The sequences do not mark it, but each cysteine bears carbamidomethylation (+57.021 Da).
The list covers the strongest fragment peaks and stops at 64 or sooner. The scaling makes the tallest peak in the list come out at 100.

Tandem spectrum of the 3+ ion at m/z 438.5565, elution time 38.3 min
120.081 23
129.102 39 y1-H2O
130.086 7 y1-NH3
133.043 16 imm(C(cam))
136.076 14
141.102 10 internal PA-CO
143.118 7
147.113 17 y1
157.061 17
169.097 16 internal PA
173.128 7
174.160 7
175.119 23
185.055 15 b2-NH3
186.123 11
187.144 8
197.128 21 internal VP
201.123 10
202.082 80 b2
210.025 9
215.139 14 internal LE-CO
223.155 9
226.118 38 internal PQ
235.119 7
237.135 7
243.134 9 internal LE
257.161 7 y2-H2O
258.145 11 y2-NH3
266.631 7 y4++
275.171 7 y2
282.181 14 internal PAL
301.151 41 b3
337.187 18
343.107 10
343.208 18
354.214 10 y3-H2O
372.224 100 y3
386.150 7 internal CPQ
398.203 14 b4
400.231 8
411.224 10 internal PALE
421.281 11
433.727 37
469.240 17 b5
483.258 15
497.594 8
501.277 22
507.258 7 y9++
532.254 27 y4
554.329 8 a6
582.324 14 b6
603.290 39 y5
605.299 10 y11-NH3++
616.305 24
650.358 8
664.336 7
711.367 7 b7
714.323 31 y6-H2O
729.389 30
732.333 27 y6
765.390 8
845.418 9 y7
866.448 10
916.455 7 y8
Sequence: SNVPALEACPQK, 99%
Chemical formula: C55H92N16O19S
Calculated mass: 1312.6445 Da
Precursor mass error: +2.4 ppm
Share of listed intensity explained: 65%
Bonds covered: 10 of 11
Observed mass: 1312.648 Da

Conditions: Protease: trypsin. The measurements were made on Q Exactive HF.